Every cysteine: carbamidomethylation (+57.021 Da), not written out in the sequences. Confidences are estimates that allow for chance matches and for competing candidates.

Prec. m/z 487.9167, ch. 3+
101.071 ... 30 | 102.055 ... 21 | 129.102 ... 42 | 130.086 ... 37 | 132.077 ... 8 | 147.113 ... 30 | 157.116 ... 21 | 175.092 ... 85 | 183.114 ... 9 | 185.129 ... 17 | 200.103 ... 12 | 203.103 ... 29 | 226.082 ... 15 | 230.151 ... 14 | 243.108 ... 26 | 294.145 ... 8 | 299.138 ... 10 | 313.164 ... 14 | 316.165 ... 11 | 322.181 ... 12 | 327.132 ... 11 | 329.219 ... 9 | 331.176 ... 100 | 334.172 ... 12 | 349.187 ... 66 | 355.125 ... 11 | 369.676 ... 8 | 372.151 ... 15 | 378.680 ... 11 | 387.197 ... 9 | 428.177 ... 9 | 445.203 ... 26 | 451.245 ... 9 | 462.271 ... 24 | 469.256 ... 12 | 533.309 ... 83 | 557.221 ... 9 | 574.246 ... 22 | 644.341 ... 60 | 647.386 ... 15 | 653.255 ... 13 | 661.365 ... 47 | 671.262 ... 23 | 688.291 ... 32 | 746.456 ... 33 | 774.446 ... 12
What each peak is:
101.071 → immonium Q
102.055 → immonium E
129.102 → y1-H2O
130.086 → y1-NH3
147.113 → y1
185.129 → internal-AI
200.103 → internal-QA
203.103 → b2
243.108 → internal-NQ
299.138 → b3-H2O
316.165 → internal-IW[Oxidation]
331.176 → y2-H2O
349.187 → y2
372.151 → internal-NQE
428.177 → b4-NH3
445.203 → b4
462.271 → y3
533.309 → y4
557.221 → b5-NH3
574.246 → b5
644.341 → y5-NH3
661.365 → y5
671.262 → b6-NH3
688.291 → b6
774.446 → y6
Assignment: TTNQENIQAIW[Oxidation]K
Conf.: 90%
Mods: oxidation on W11 | Formula: C63H100N18O22 | Mass error: +1.6 ppm | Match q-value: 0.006 | Observed mass: 1460.728 Da | Stretches of unproven order: N3-Q4

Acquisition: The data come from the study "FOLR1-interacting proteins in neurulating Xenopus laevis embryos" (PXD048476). The specimen is from Xenopus laevis. Enzymatic digestion was performed using trypsin. Instrument for these spectra: Q Exactive.